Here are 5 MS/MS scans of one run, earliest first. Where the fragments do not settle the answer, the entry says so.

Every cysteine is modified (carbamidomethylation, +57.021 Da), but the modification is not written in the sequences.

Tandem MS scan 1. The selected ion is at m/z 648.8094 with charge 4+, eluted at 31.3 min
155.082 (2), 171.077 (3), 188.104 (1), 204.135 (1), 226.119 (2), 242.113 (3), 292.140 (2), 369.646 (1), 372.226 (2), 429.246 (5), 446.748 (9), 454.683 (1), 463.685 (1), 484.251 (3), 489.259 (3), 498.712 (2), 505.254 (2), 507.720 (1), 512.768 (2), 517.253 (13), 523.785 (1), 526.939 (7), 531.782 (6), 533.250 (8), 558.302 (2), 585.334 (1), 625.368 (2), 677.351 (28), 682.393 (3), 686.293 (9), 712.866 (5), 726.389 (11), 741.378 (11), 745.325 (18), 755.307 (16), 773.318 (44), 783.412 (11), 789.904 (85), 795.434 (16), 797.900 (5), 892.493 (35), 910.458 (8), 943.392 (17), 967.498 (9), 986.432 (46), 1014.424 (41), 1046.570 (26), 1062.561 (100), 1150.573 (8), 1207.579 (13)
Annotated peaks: y2 = 204.135 | y4 = 372.226 | y5 = 429.246 | y7 = 625.368 | y8 = 682.393 | y9 = 795.434 | y10 = 892.493 | y10++ = 446.748 | y12 = 1062.561 | y12++ = 531.782 | y15++ = 677.351 | y16++ = 712.866 | y17++ = 741.378 | y18++ = 789.904 | y18+++ = 526.939 | y21++ = 910.458 | b7 = 686.293 | b8 = 773.318 | b10 = 943.392 | b11 = 1014.424 | b11++ = 507.720 | b8-H2O = 755.307 | b10-NH3++ = 463.685 | b11-H2O++ = 498.712 | a8 = 745.325 | a11 = 986.432 | PG internal = 155.082 | P[Oxidation]G internal = 171.077 | GAP internal = 226.119 | P[Oxidation]GA internal = 242.113 | PGH internal = 292.140 | PGAPGH internal = 517.253
Candidate: GDRGENGSP[Oxidation]GAPGAPGHP[Oxidation]GPP[Oxidation]GPVGPAGK
Match confidence: weak, 50%
Other possibilities: GDRGENGSP[Oxidation]GAPGAP[Oxidation]GHPGPP[Oxidation]GPVGPAGK - very weak, 20%

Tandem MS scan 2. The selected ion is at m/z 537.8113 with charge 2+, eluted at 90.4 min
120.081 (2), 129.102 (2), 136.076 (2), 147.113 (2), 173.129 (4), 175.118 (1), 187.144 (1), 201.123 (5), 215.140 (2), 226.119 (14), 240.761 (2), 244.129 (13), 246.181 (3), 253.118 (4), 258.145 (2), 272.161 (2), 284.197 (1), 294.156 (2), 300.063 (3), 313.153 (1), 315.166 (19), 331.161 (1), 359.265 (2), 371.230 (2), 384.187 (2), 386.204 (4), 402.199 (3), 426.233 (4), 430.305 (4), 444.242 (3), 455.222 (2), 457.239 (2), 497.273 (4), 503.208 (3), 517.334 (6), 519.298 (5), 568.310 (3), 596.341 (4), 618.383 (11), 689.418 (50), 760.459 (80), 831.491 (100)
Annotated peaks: y1 = 147.113 | y2 = 246.181 | y3 = 359.265 | y4 = 430.305 | y5 = 517.334 | y6 = 618.383 | y7 = 689.418 | y8 = 760.459 | y9 = 831.491 | b2 = 244.129 | b3 = 315.166 | b4 = 386.204 | b5 = 457.239 | y1-H2O = 129.102 | b2-H2O = 226.119 | SAL internal = 272.161 | ALV internal = 284.197 | AATS internal = 331.161 | SALV internal = 371.230
Candidate: [Carbamyl]-SIAAATSALVK
Match confidence: strong, 85%
PTMs: carbamylation on the N-terminus | Precursor error: -0.0 ppm | Intensity explained: 84%

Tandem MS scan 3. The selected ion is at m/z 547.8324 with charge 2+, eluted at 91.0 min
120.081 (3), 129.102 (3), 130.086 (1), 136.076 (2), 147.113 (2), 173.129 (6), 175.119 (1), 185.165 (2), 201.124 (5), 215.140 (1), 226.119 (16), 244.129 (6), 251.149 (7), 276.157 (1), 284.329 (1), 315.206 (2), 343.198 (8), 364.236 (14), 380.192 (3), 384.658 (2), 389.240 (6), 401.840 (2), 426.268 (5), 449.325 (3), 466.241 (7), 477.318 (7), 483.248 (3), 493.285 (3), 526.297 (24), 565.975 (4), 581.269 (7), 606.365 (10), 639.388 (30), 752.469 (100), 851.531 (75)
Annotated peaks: y1 = 147.113 | y2 = 276.157 | y3 = 389.240 | y4 = 526.297 | y5 = 639.388 | y6 = 752.469 | y7 = 851.531 | y7++ = 426.268 | b2 = 244.129 | b3 = 343.198 | y1-H2O = 129.102 | y1-NH3 = 130.086 | b2-H2O = 226.119 | a3 = 315.206 | LH internal = 251.149 | LLH internal = 364.236 | HLE internal = 380.192 | LLHL internal = 477.318
Candidate: [Carbamyl]-SLVLLHLEK
Match confidence: strong, 85%
PTMs: carbamylation on the N-terminus | Precursor error: +0.6 ppm | Intensity explained: 83%

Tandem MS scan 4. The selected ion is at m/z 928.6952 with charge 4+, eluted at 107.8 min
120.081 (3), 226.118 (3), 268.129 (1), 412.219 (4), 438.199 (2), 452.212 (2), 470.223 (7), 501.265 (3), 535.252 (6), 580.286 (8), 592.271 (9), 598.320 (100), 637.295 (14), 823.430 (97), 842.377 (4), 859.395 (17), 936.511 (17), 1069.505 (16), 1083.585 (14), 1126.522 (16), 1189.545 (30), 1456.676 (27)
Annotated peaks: y4 = 501.265 | y5 = 598.320 | y7 = 823.430 | y7++ = 412.219 | y8 = 936.511 | y9 = 1083.585 | b14 = 1189.545 | b17 = 1456.676 | b8-H2O = 637.295 | PQ internal = 226.118 | P[Oxidation]GP internal = 268.129 | PPQE internal = 452.212 | P[Oxidation]P[Oxidation]GPPG internal = 535.252 | imm(F) = 120.081
Candidate: TGDAGPVGP[Oxidation]P[Oxidation]GPPGP[Oxidation]PGP[Oxidation]PGPPSAGFDFSFLPQPPQEK
Match confidence: very weak, 15%
Other possibilities: TGDAGPVGP[Oxidation]PGPP[Oxidation]GP[Oxidation]PGP[Oxidation]PGPPSAGFDFSFLPQPPQEK - very weak, 15%

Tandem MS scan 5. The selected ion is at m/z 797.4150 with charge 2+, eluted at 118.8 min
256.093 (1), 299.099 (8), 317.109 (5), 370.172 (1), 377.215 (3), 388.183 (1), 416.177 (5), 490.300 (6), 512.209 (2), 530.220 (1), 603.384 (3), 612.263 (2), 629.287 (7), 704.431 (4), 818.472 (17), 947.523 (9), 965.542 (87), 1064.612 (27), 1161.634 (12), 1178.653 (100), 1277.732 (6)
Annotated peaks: y3 = 377.215 | y4 = 490.300 | y5 = 603.384 | y6 = 704.431 | y7 = 818.472 | y8 = 965.542 | y9 = 1064.612 | y10 = 1178.653 | y11 = 1277.732 | b3 = 317.109 | b4 = 416.177 | b5 = 530.220 | b6 = 629.287 | y8-H2O = 947.523 | y10-NH3 = 1161.634 | b3-H2O = 299.099 | b5-H2O = 512.209 | b6-NH3 = 612.263 | a4 = 388.183
Candidate: [Carbamyl]-GTDVNVFNTILTTR
Match confidence: moderate, 80%

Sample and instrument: This sample is of Homo sapiens origin. The sample: clinical group: ovarian cancer metastasis; extract: ECM enrichment, urea solubilization, trypsin digest. enzyme=trypsin. What were the spectra measured on? Q Exactive.